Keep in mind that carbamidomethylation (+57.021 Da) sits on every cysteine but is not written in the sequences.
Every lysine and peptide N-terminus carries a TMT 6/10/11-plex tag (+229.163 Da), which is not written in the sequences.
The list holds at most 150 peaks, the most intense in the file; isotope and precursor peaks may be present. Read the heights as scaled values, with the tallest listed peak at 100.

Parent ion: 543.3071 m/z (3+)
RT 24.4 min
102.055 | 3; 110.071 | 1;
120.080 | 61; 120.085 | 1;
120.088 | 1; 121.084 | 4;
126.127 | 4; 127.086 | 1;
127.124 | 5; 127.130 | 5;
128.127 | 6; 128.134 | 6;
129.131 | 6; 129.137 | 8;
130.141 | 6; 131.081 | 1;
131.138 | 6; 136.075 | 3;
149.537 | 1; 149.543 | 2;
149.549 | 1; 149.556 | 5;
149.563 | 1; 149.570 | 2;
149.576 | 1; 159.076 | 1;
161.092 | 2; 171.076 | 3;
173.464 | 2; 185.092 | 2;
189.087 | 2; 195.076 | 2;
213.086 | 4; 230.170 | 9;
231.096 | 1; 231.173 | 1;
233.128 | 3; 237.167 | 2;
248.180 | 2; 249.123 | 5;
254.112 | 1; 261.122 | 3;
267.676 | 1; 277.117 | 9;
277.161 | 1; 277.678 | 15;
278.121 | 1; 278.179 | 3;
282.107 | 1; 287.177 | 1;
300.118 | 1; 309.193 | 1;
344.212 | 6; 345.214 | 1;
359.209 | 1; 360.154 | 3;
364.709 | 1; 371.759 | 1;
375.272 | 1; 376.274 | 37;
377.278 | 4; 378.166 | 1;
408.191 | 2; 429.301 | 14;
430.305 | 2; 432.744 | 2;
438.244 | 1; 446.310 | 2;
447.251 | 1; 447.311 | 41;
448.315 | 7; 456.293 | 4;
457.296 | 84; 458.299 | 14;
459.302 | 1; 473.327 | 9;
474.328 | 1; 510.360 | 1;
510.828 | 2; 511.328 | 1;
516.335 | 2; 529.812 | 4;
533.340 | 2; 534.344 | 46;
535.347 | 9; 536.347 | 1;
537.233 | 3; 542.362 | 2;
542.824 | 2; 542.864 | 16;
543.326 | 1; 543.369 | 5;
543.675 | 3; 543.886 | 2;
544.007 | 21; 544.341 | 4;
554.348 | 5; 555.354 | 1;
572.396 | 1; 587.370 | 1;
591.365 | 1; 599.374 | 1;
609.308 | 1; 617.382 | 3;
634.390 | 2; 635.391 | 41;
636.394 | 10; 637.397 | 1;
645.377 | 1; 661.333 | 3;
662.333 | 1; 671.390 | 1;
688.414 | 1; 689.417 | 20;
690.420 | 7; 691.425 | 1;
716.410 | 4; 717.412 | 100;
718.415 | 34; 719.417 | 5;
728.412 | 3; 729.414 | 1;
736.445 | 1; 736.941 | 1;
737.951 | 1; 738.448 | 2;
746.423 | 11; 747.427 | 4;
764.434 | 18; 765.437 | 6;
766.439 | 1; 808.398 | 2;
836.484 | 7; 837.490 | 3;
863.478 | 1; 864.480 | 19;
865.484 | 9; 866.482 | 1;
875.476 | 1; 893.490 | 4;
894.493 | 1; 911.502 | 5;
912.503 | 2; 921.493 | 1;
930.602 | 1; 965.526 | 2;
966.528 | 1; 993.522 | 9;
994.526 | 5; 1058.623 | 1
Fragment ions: [(376.274, "y1 +K"), (447.311, "y2 +A"), (534.344, "y3 +S"), (267.676, "y3^2"), (635.391, "y4 +T"), (764.434, "y5 +E"), (911.502, "y6 +F"), (344.212, "b2 +GG"), (457.296, "b3 +I"), (554.348, "b4 +P"), (717.412, "b5 +Y"), (864.480, "b6 +F"), (993.522, "b7 +E"), (516.335, "y3-18"), (617.382, "y4-18"), (309.193, "y4-18^2"), (746.423, "y5-18"), (893.490, "y6-18"), (447.251, "y6-18^2"), (429.301, "a3"), (689.417, "a5"), (836.484, "a6"), (965.526, "a7"), (131.081, "internal SA-28"), (159.076, "internal SA"), (161.092, "internal TS-28"), (171.076, "internal TS-18"), (189.087, "internal TS"), (213.086, "internal ET-18"), (231.096, "internal ET"), (233.128, "internal PY-28"), (249.123, "internal FE-28"), (261.122, "internal PY"), (277.117, "internal FE"), (360.154, "internal FET-18"), (378.166, "internal FET"), (408.191, "internal PYF"), (537.233, "internal PYFE"), (102.055, "immonium E"), (120.080, "immonium F"), (136.075, "immonium Y"), (230.170, "intact tag"), (126.127, "reporter ion"), (127.124, "reporter ion"), (127.130, "reporter ion"), (128.127, "reporter ion"), (128.134, "reporter ion"), (129.131, "reporter ion"), (129.137, "reporter ion"), (130.141, "reporter ion"), (131.138, "reporter ion"), (121.084, "immonium F 13C"), (231.173, "intact tag 13C"), (278.121, "internal FE 13C"), (345.214, "b2 13C"), (377.278, "y1 13C"), (430.305, "a3 13C"), (448.315, "y2 13C"), (458.299, "b3 13C"), (459.302, "b3 13C2"), (535.347, "y3 13C"), (536.347, "y3 13C2"), (555.354, "b4 13C"), (636.394, "y4 13C"), (637.397, "y4 13C2"), (690.420, "a5 13C"), (691.425, "a5 13C2"), (718.415, "b5 13C"), (719.417, "b5 13C2"), (747.427, "y5-18 13C"), (765.437, "y5 13C"), (766.439, "y5 13C2"), (837.490, "a6 13C"), (865.484, "b6 13C"), (866.482, "b6 13C2"), (894.493, "y6-18 13C"), (912.503, "y6 13C"), (966.528, "a7 13C"), (994.526, "b7 13C")]
Leading candidate: GGIPYFETSAK
Certainty: very strong
Not ruled out: none in contention
Mods: only the fixed ones
Molecular formula: C70[13C]8H120N14[15N]2O21
Cleavages seen: 9 of 10
Organism: Chaetomium thermophilum
Stretches of unproven order: G1-G2

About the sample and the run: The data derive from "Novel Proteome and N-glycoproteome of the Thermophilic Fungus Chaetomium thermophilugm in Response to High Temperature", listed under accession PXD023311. organism=Thermochaetoides thermophila. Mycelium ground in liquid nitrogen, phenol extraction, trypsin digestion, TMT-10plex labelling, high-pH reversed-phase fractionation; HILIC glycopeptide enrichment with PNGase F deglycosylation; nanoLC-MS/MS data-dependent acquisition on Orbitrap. Sample details: strain: CGMCC 3.17990; material: mycelium; medium: CCM medium; time: 3 days growth; temperature: 30, 50 and 55 °C mixed in one TMT set; fraction: 11. Peptides were produced with trypsin as the protease. Which instrument and fragmentation? Q Exactive Plus and HCD.